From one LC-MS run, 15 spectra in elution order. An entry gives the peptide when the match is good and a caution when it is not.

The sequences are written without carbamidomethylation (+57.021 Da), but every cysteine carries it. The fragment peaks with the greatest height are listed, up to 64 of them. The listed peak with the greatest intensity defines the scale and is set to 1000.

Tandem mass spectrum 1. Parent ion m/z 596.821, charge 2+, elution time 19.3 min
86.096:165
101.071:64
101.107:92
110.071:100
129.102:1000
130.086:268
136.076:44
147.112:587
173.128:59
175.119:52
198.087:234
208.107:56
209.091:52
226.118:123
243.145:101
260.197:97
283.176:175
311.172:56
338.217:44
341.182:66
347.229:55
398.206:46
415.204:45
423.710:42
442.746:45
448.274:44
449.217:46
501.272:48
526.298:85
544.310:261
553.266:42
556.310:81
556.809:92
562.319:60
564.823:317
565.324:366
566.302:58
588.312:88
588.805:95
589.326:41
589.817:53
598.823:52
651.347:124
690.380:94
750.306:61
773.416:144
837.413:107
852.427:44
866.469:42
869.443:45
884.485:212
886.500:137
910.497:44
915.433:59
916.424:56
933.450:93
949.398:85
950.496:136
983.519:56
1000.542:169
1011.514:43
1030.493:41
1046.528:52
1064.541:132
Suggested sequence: KNLM(ox)QNTSIK (prob. 0.99)
Marked peaks:
86.096:165 imm L/I
101.071:64 imm Q
101.107:92 a1
110.071:100 ?
129.102:1000 y1-H2O
130.086:268 y1-NH3
136.076:44 ?
147.112:587 y1
173.128:59 ?
175.119:52 ?
198.087:234 ?
208.107:56 ?
209.091:52 ?
226.118:123 b2-NH3
243.145:101 b2
260.197:97 y2
283.176:175 ?
311.172:56 ?
338.217:44 b3-H2O
341.182:66 ?
347.229:55 y3
398.206:46 ?
415.204:45 ?
423.710:42 b7(2+)
442.746:45 ?
448.274:44 y4
449.217:46 ?
501.272:48 ?
526.298:85 ?
544.310:261 y5-H2O
553.266:42 ?
556.310:81 ?
556.809:92 ?
562.319:60 y5
564.823:317 prec-CH4SO(2+)
565.324:366 prec-CH4SO(2+) iso1
566.302:58 ?
588.312:88 prec-NH3(2+)
588.805:95 ?
589.326:41 ?
589.817:53 ?
598.823:52 ?
651.347:124 ?
690.380:94 y6
750.306:61 ?
773.416:144 y7-CH4SO
837.413:107 y7
852.427:44 ?
866.469:42 ?
869.443:45 b8-CH4SO
884.485:212 ?
886.500:137 y8-CH4SO
910.497:44 ?
915.433:59 b8-H2O
916.424:56 b8-NH3
933.450:93 b8
949.398:85 ?
950.496:136 y8
983.519:56 ?
1000.542:169 y9-CH4SO
1011.514:43 ?
1030.493:41 ?
1046.528:52 b9
1064.541:132 y9

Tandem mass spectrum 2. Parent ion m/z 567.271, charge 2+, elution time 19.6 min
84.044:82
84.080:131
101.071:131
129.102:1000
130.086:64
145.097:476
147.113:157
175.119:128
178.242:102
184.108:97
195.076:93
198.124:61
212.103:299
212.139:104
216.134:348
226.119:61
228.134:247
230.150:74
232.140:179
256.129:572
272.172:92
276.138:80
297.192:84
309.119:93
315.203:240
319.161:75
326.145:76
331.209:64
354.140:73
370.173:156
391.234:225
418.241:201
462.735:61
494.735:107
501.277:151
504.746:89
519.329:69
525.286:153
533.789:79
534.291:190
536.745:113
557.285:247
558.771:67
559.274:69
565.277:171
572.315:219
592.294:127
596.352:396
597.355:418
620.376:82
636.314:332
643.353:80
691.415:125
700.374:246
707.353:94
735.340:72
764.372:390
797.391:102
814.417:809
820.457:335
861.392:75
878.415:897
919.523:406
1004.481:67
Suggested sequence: (+26)-TQNGAAM(ox)SVGR (prob. 0.80)
Marked peaks:
84.044:82 imm Q-NH3
84.080:131 ?
101.071:131 imm Q
129.102:1000 ?
130.086:64 ?
145.097:476 ?
147.113:157 ?
175.119:128 y1
178.242:102 ?
184.108:97 ?
195.076:93 ?
198.124:61 ?
212.103:299 ?
212.139:104 ?
216.134:348 ?
226.119:61 ?
228.134:247 a2
230.150:74 ?
232.140:179 y2
256.129:572 b2
272.172:92 ?
276.138:80 ?
297.192:84 ?
309.119:93 ?
315.203:240 ?
319.161:75 ?
326.145:76 ?
331.209:64 y3
354.140:73 ?
370.173:156 b3
391.234:225 ?
418.241:201 y4
462.735:61 ?
494.735:107 y10-H2O(2+)
501.277:151 y5-CH4SO
504.746:89 ?
519.329:69 ?
525.286:153 ?
533.789:79 ?
534.291:190 ?
536.745:113 ?
557.285:247 ?
558.771:67 ?
559.274:69 ?
565.277:171 y5
572.315:219 y6-CH4SO
592.294:127 ?
596.352:396 ?
597.355:418 ?
620.376:82 ?
636.314:332 y6
643.353:80 y7-CH4SO
691.415:125 ?
700.374:246 y8-CH4SO
707.353:94 y7
735.340:72 ?
764.372:390 y8
797.391:102 ?
814.417:809 y9-CH4SO
820.457:335 ?
861.392:75 y9-NH3
878.415:897 y9
919.523:406 ?
1004.481:67 ?

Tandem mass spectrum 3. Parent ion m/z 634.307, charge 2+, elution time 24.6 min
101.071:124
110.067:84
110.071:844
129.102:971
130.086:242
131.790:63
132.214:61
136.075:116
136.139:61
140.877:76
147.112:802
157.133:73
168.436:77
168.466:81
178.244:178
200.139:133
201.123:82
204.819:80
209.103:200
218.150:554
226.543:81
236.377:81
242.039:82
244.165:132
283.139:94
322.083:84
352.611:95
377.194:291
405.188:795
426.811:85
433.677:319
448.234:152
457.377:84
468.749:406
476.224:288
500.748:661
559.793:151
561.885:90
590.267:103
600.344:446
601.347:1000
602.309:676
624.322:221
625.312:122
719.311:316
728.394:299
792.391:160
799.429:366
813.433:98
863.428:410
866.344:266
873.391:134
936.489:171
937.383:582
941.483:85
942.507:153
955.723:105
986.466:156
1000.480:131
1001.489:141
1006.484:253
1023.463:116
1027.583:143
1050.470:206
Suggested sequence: AD(-h2o)VHANEM(ox)ALAK (prob. 0.85)
Marked peaks:
101.071:124 ?
110.067:84 ?
110.071:844 imm H
129.102:971 y1-H2O
130.086:242 y1-NH3
131.790:63 ?
132.214:61 ?
136.075:116 ?
136.139:61 ?
140.877:76 ?
147.112:802 y1
157.133:73 ?
168.436:77 ?
168.466:81 ?
178.244:178 ?
200.139:133 y2-H2O
201.123:82 y2-NH3
204.819:80 ?
209.103:200 HA internal
218.150:554 y2
226.543:81 ?
236.377:81 ?
242.039:82 ?
244.165:132 ?
283.139:94 ?
322.083:84 ?
352.611:95 ?
377.194:291 a4
405.188:795 b4
426.811:85 ?
433.677:319 b8(2+)
448.234:152 ?
457.377:84 ?
468.749:406 y9-CH4SO(2+)
476.224:288 b5
500.748:661 y9(2+)
559.793:151 ?
561.885:90 ?
590.267:103 b6
600.344:446 ?
601.347:1000 ?
602.309:676 prec-CH4SO(2+)
624.322:221 ?
625.312:122 ?
719.311:316 b7
728.394:299 y7-CH4SO
792.391:160 y7
799.429:366 y8-CH4SO
813.433:98 ?
863.428:410 y8
866.344:266 b8
873.391:134 ?
936.489:171 y9-CH4SO
937.383:582 b9
941.483:85 ?
942.507:153 ?
955.723:105 ?
986.466:156 b10-CH4SO
1000.480:131 y9
1001.489:141 y9 iso1
1006.484:253 ?
1023.463:116 ?
1027.583:143 ?
1050.470:206 b10

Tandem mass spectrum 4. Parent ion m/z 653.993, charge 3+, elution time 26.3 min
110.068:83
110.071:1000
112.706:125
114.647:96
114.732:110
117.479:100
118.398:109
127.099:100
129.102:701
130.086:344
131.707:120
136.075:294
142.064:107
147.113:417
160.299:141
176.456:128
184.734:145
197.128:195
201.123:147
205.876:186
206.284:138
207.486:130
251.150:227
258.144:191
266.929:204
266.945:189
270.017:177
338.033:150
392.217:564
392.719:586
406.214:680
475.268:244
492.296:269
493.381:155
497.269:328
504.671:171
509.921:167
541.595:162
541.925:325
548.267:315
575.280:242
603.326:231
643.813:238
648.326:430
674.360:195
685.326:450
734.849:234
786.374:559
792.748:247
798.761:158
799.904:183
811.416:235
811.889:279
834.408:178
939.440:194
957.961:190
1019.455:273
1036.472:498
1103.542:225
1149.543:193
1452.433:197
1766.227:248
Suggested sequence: (pyro)-EIIHQAHLSYTHNASEK (prob. 0.70)
Marked peaks:
110.068:83 ?
110.071:1000 imm H
112.706:125 ?
114.647:96 ?
114.732:110 ?
117.479:100 ?
118.398:109 ?
127.099:100 ?
129.102:701 y1-H2O
130.086:344 y1-NH3
131.707:120 ?
136.075:294 imm Y
142.064:107 ?
147.113:417 y1
160.299:141 ?
176.456:128 ?
184.734:145 ?
197.128:195 a2
201.123:147 LS internal
205.876:186 ?
206.284:138 ?
207.486:130 ?
251.150:227 IH internal
258.144:191 y2-H2O
266.929:204 ?
266.945:189 ?
270.017:177 ?
338.033:150 ?
392.217:564 ?
392.719:586 ?
406.214:680 b7(2+)
475.268:244 b4
492.296:269 IIHQ internal
493.381:155 ?
497.269:328 b9-H2O(2+)
504.671:171 ?
509.921:167 ?
541.595:162 y14(3+)
541.925:325 ?
548.267:315 y5
575.280:242 y10(2+)
603.326:231 b5
643.813:238 y11(2+)
648.326:430 prec-NH3(3+)
674.360:195 b6
685.326:450 y6
734.849:234 y13-NH3(2+)
786.374:559 y7
792.748:247 ?
798.761:158 ?
799.904:183 ?
811.416:235 b7
811.889:279 y14(2+)
834.408:178 b15-NH3(2+)
939.440:194 ?
957.961:190 ?
1019.455:273 y9-NH3
1036.472:498 y9
1103.542:225 ?
1149.543:193 y10
1452.433:197 ?
1766.227:248 ?

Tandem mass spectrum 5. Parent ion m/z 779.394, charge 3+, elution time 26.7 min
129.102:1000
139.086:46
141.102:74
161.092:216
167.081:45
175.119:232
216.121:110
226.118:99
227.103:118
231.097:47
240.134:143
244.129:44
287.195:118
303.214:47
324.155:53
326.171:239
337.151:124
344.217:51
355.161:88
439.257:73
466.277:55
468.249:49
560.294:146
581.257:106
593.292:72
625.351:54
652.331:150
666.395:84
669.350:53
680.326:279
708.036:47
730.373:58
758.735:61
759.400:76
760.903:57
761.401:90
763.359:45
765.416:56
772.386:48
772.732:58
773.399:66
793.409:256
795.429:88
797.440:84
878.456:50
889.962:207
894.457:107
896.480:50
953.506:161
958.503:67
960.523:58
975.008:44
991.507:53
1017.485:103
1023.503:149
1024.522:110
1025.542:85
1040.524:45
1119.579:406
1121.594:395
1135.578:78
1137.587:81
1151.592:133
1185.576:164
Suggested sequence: none found

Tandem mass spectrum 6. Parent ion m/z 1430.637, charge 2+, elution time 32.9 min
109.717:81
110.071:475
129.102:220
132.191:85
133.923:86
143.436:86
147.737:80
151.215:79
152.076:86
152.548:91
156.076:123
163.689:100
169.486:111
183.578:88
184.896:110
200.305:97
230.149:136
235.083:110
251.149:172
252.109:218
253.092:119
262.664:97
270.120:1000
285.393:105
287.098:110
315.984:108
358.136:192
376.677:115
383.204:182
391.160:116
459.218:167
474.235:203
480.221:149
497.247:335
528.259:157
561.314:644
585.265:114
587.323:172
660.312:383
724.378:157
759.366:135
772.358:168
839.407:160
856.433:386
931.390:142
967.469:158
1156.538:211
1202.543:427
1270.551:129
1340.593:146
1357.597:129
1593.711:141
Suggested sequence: TKNDGAGQYGYNAYSNGDQPVYNIHN (prob. 0.90)
Marked peaks:
109.717:81 ?
110.071:475 imm H
129.102:220 ?
132.191:85 ?
133.923:86 ?
143.436:86 ?
147.737:80 ?
151.215:79 ?
152.076:86 ?
152.548:91 ?
156.076:123 ?
163.689:100 ?
169.486:111 ?
183.578:88 ?
184.896:110 ?
200.305:97 ?
230.149:136 b2
235.083:110 ?
251.149:172 IH internal
252.109:218 y2-H2O
253.092:119 y2-NH3
262.664:97 ?
270.120:1000 y2
285.393:105 ?
287.098:110 NDG internal
315.984:108 ?
358.136:192 NDGA internal
376.677:115 ?
383.204:182 y3
391.160:116 ?
459.218:167 b4
474.235:203 PVYN internal
480.221:149 y4-NH3
497.247:335 y4
528.259:157 YNIH internal
561.314:644 ?
585.265:114 ?
587.323:172 ?
660.312:383 y5
724.378:157 PVYNIH internal
759.366:135 y6
772.358:168 b8
839.407:160 y7-NH3
856.433:386 y7
931.390:142 ?
967.469:158 y8-NH3
1156.538:211 y10
1202.543:427 ?
1270.551:129 ?
1340.593:146 b13
1357.597:129 y12
1593.711:141 ?

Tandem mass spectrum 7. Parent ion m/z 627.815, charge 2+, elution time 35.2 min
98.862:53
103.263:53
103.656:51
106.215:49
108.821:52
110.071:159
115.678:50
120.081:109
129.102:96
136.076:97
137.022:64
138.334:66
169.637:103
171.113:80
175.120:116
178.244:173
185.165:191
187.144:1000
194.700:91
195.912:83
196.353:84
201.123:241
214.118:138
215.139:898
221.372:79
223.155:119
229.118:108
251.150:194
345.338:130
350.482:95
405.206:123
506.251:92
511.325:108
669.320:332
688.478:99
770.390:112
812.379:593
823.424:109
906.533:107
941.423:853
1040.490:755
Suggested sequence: TLVEE(me)YTSE(me)R (prob. 0.90)
Marked peaks:
98.862:53 ?
103.263:53 ?
103.656:51 ?
106.215:49 ?
108.821:52 ?
110.071:159 ?
115.678:50 ?
120.081:109 ?
129.102:96 ?
136.076:97 imm Y
137.022:64 ?
138.334:66 ?
169.637:103 ?
171.113:80 ?
175.120:116 y1
178.244:173 ?
185.165:191 ?
187.144:1000 a2
194.700:91 ?
195.912:83 ?
196.353:84 ?
201.123:241 VE-CO internal
214.118:138 ?
215.139:898 b2
221.372:79 ?
223.155:119 ?
229.118:108 VE internal
251.150:194 ?
345.338:130 ?
350.482:95 ?
405.206:123 y3
506.251:92 y4
511.325:108 ?
669.320:332 y5
688.478:99 ?
770.390:112 ?
812.379:593 y6
823.424:109 ?
906.533:107 ?
941.423:853 y7
1040.490:755 y8

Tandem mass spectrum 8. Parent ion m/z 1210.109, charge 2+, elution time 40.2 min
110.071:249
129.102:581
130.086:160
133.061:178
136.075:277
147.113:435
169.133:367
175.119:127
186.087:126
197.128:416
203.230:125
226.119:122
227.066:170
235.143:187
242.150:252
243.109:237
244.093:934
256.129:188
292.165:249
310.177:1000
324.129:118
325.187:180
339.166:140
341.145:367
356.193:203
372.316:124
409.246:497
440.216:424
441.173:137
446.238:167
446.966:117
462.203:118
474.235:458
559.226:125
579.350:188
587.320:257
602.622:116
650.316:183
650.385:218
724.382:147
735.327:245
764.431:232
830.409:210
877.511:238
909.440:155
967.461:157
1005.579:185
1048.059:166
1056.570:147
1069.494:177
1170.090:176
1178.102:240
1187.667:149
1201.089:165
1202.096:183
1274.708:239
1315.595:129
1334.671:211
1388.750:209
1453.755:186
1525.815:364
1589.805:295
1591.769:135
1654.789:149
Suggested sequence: DQPVYNIHNSM(ox)VQLNAGIVYK (prob. 0.99)
Marked peaks:
110.071:249 imm H
129.102:581 y1-H2O
130.086:160 y1-NH3
133.061:178 ?
136.075:277 imm Y
147.113:435 y1
169.133:367 PV-CO internal
175.119:127 ?
186.087:126 NA internal
197.128:416 PV internal
203.230:125 ?
226.119:122 QP internal
227.066:170 b2-NH3
235.143:187 ?
242.150:252 QL internal
243.109:237 NAG internal
244.093:934 b2
256.129:188 ?
292.165:249 y2-H2O
310.177:1000 y2
324.129:118 ?
325.187:180 QPV internal
339.166:140 ?
341.145:367 b3
356.193:203 QLN internal
372.316:124 ?
409.246:497 y3
440.216:424 b4
441.173:137 ?
446.238:167 ?
446.966:117 ?
462.203:118 SM(ox)VQ internal
474.235:458 PVYN internal
559.226:125 ?
579.350:188 y5
587.320:257 PVYNI internal
602.622:116 ?
650.316:183 ?
650.385:218 y6
724.382:147 PVYNIH internal
735.327:245 ?
764.431:232 y7
830.409:210 b7
877.511:238 y8
909.440:155 ?
967.461:157 b8
1005.579:185 y9
1048.059:166 ?
1056.570:147 ?
1069.494:177 ?
1170.090:176 ?
1178.102:240 prec-CH4SO(2+)
1187.667:149 ?
1201.089:165 prec-H2O(2+)
1202.096:183 ?
1274.708:239 y12-CH4SO
1315.595:129 b11
1334.671:211 ?
1388.750:209 y13-CH4SO
1453.755:186 ?
1525.815:364 y14-CH4SO
1589.805:295 y14
1591.769:135 ?
1654.789:149 ?

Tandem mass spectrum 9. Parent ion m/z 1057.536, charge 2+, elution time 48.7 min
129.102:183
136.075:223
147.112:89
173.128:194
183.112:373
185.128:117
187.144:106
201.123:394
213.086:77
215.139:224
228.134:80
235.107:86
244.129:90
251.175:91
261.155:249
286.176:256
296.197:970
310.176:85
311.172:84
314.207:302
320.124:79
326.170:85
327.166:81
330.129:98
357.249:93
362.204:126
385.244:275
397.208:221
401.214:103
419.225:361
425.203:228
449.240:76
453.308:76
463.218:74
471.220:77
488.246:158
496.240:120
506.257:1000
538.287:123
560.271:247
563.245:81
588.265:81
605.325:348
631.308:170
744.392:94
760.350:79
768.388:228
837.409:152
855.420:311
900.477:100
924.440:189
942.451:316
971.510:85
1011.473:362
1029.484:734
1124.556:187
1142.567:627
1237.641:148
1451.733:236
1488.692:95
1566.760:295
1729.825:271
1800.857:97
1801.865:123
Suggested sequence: unknown

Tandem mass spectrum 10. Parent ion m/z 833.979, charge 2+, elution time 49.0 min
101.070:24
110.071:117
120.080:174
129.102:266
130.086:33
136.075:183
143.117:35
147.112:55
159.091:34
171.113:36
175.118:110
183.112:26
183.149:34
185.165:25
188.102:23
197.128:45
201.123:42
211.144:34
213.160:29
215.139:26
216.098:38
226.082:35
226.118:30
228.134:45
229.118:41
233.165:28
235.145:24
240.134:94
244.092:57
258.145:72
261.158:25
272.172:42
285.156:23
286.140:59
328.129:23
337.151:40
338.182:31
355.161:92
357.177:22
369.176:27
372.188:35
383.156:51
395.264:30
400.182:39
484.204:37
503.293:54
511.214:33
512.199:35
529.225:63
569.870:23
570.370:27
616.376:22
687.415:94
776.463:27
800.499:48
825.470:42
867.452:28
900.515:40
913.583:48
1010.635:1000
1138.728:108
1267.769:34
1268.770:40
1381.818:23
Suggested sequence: (fo)-SGLNEKPIIAILAGSR (prob. 0.60); S(fo)GLNEKPIIAILAGSR (prob. 0.30)
Marked peaks under the best match:
101.070:24 ?
110.071:117 ?
120.080:174 ?
129.102:266 ?
130.086:33 ?
136.075:183 ?
143.117:35 GL-CO internal
147.112:55 ?
159.091:34 ?
171.113:36 GL internal
175.118:110 y1
183.112:26 ?
183.149:34 PI-CO internal
185.165:25 ?
188.102:23 ?
197.128:45 ?
201.123:42 ?
211.144:34 PI internal
213.160:29 ?
215.139:26 ?
216.098:38 AGS internal
226.082:35 NE-H2O internal
226.118:30 ?
228.134:45 LN internal
229.118:41 ?
233.165:28 ?
235.145:24 ?
240.134:94 ?
244.092:57 NE internal
258.145:72 a3
261.158:25 ?
272.172:42 ?
285.156:23 GLN internal
286.140:59 b3
328.129:23 ?
337.151:40 ?
338.182:31 ?
355.161:92 ?
357.177:22 LNE internal
369.176:27 ?
372.188:35 a4
383.156:51 b4-NH3
395.264:30 PIIA internal
400.182:39 b4
484.204:37 ?
503.293:54 y5
511.214:33 b5-H2O
512.199:35 b5-NH3
529.225:63 b5
569.870:23 y11(2+)
570.370:27 y11(2+) iso1
616.376:22 y6
687.415:94 y7
776.463:27 y15(2+)
800.499:48 y8
825.470:42 prec-NH3(2+)
867.452:28 b8
900.515:40 ?
913.583:48 y9
1010.635:1000 y10
1138.728:108 y11
1267.769:34 y12
1268.770:40 y12 iso1
1381.818:23 y13

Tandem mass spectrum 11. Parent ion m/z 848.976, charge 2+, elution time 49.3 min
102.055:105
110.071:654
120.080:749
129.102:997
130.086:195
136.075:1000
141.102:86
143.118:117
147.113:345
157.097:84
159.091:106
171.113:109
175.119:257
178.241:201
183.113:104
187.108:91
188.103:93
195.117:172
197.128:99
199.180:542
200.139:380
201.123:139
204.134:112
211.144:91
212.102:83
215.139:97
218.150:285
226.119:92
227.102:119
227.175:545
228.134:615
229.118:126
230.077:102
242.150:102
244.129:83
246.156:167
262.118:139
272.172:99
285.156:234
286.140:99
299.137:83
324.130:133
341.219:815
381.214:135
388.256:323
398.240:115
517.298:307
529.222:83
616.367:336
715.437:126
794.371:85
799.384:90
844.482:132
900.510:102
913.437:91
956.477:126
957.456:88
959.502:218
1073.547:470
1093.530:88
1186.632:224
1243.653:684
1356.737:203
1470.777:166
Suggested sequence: ILNLGLNDEVVEGLAK (prob. 0.99)
Marked peaks:
102.055:105 imm E
110.071:654 ?
120.080:749 ?
129.102:997 y1-H2O
130.086:195 y1-NH3
136.075:1000 ?
141.102:86 ?
143.118:117 LG-CO internal
147.113:345 y1
157.097:84 ?
159.091:106 ?
171.113:109 LG internal
175.119:257 ?
178.241:201 ?
183.113:104 ?
187.108:91 ?
188.103:93 ?
195.117:172 ?
197.128:99 ?
199.180:542 a2
200.139:380 y2-H2O
201.123:139 y2-NH3
204.134:112 ?
211.144:91 ?
212.102:83 ?
215.139:97 ?
218.150:285 y2
226.119:92 ?
227.102:119 ?
227.175:545 b2
228.134:615 LN internal
229.118:126 EV internal
230.077:102 ND internal
242.150:102 GLA internal
244.129:83 ?
246.156:167 ?
262.118:139 ?
272.172:99 ?
285.156:234 NLG internal
286.140:99 VEG internal
299.137:83 ?
324.130:133 ?
341.219:815 b3
381.214:135 ?
388.256:323 y4
398.240:115 LNLG internal
517.298:307 y5
529.222:83 ?
616.367:336 y6
715.437:126 y7
794.371:85 ?
799.384:90 ?
844.482:132 y8
900.510:102 ?
913.437:91 ?
956.477:126 ?
957.456:88 ?
959.502:218 y9
1073.547:470 y10
1093.530:88 ?
1186.632:224 y11
1243.653:684 y12
1356.737:203 y13
1470.777:166 y14

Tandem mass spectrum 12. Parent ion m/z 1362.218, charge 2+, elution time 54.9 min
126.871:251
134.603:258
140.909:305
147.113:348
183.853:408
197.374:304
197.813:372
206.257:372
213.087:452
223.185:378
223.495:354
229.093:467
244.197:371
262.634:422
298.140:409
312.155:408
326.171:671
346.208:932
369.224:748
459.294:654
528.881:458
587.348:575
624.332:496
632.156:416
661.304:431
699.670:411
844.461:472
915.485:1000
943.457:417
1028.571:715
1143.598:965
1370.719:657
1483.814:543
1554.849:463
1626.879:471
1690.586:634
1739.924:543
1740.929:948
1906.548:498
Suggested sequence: TLTN(deam)NPDLLNAALNIDIAEQQLGAAK selected as M+1 (prob. 0.45); TLTNN(deam)PDLLNAALNIDIAEQQLGAAK selected as M+1 (prob. 0.30); TLTNNPDLLN(deam)AALNIDIAEQQLGAAK selected as M+1 (prob. 0.10)
Marked peaks under the best match:
126.871:251 ?
134.603:258 ?
140.909:305 ?
147.113:348 y1
183.853:408 ?
197.374:304 ?
197.813:372 ?
206.257:372 ?
213.087:452 ?
223.185:378 ?
223.495:354 ?
229.093:467 ?
244.197:371 ?
262.634:422 ?
298.140:409 ?
312.155:408 ?
326.171:671 PDL internal
346.208:932 y4
369.224:748 ?
459.294:654 y5
528.881:458 ?
587.348:575 y6
624.332:496 PDLLNA internal
632.156:416 ?
661.304:431 ?
699.670:411 ?
844.461:472 y8
915.485:1000 y9
943.457:417 ?
1028.571:715 y10
1143.598:965 y11
1370.719:657 y13
1483.814:543 y14
1554.849:463 y15
1626.879:471 ?
1690.586:634 ?
1739.924:543 y17
1740.929:948 y17 iso1
1906.548:498 ?

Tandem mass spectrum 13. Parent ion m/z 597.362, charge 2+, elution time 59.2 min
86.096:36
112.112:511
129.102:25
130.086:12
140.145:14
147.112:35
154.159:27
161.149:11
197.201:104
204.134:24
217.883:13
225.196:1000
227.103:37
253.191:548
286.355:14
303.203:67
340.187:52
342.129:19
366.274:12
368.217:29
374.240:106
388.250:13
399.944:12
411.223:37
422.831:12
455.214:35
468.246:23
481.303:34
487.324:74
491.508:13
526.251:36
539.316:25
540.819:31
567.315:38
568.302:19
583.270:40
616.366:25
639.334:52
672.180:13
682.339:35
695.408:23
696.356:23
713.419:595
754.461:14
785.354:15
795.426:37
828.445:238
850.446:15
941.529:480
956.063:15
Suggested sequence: (+26)-ILIDPELAGVK (prob. 0.75)
Marked peaks:
86.096:36 imm L/I
112.112:511 a1
129.102:25 y1-H2O
130.086:12 y1-NH3
140.145:14 ?
147.112:35 y1
154.159:27 ?
161.149:11 ?
197.201:104 ?
204.134:24 ?
217.883:13 ?
225.196:1000 a2
227.103:37 PE internal
253.191:548 b2
286.355:14 ?
303.203:67 y3
340.187:52 PEL internal
342.129:19 DPE internal
366.274:12 b3
368.217:29 ?
374.240:106 y4
388.250:13 ?
399.944:12 ?
411.223:37 PELA internal
422.831:12 ?
455.214:35 IDPE internal
468.246:23 PELAG internal
481.303:34 b4
487.324:74 y5
491.508:13 ?
526.251:36 ?
539.316:25 ?
540.819:31 ?
567.315:38 PELAGV internal
568.302:19 ?
583.270:40 ?
616.366:25 y6
639.334:52 ?
672.180:13 ?
682.339:35 ?
695.408:23 y7-H2O
696.356:23 ?
713.419:595 y7
754.461:14 ?
785.354:15 ?
795.426:37 ?
828.445:238 y8
850.446:15 ?
941.529:480 y9
956.063:15 ?

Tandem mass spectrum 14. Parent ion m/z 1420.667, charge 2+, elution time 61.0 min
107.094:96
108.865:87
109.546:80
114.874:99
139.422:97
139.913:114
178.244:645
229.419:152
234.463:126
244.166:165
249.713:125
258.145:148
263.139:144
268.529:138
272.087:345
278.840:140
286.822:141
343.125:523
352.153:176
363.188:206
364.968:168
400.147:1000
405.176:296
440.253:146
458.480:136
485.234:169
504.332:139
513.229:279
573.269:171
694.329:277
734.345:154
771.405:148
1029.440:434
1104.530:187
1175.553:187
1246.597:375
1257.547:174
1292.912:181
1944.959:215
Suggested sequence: (ac)-NDAGIATPDPGAMELVAAYNYSTLTDK (prob. 0.40)
Marked peaks:
107.094:96 ?
108.865:87 ?
109.546:80 ?
114.874:99 ?
139.422:97 ?
139.913:114 ?
178.244:645 ?
229.419:152 ?
234.463:126 ?
244.166:165 ?
249.713:125 ?
258.145:148 ?
263.139:144 ?
268.529:138 ?
272.087:345 b2
278.840:140 ?
286.822:141 ?
343.125:523 b3
352.153:176 YST internal
363.188:206 y3
364.968:168 ?
400.147:1000 b4
405.176:296 ?
440.253:146 ?
458.480:136 ?
485.234:169 a5
504.332:139 ?
513.229:279 b5
573.269:171 ?
694.329:277 ?
734.345:154 ?
771.405:148 ?
1029.440:434 ?
1104.530:187 y9
1175.553:187 y10
1246.597:375 y11
1257.547:174 ?
1292.912:181 ?
1944.959:215 ?

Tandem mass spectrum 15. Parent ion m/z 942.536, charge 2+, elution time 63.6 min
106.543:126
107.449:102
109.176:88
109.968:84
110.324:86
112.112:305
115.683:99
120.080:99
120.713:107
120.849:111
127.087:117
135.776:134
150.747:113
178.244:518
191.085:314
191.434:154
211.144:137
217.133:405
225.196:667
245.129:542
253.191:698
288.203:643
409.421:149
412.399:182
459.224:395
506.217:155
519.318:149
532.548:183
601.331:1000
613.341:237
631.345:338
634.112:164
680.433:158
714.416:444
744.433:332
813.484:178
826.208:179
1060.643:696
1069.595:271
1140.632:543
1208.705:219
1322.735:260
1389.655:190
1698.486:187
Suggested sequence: (+26)-IIYSQLAQQVLPTDLR (prob. 0.85)
Marked peaks:
106.543:126 ?
107.449:102 ?
109.176:88 ?
109.968:84 ?
110.324:86 ?
112.112:305 a1
115.683:99 ?
120.080:99 ?
120.713:107 ?
120.849:111 ?
127.087:117 ?
135.776:134 ?
150.747:113 ?
178.244:518 ?
191.085:314 ?
191.434:154 ?
211.144:137 LP internal
217.133:405 ?
225.196:667 a2
245.129:542 ?
253.191:698 b2
288.203:643 y2
409.421:149 ?
412.399:182 ?
459.224:395 ?
506.217:155 ?
519.318:149 ?
532.548:183 ?
601.331:1000 y5
613.341:237 b5-H2O
631.345:338 b5
634.112:164 ?
680.433:158 ?
714.416:444 y6
744.433:332 b6
813.484:178 y7
826.208:179 ?
1060.643:696 ?
1069.595:271 y9
1140.632:543 y10
1208.705:219 ?
1322.735:260 ?
1389.655:190 ?
1698.486:187 ?

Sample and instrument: Sample: Prevotella intermedia ATCC 25611 = DSM 20706. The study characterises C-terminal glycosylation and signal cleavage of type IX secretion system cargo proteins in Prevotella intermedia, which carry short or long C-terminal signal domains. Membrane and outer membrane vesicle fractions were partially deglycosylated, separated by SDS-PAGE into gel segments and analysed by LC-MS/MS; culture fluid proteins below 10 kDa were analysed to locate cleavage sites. Recorded for this sample: strain: ATCC 25611; medium: brain-heart infusion and tryptic soy broth with hemin, vitamin K and cysteine; time: 24 h growth. The proteins underwent trypsin digestion. MS/MS acquired on Orbitrap Fusion Lumos.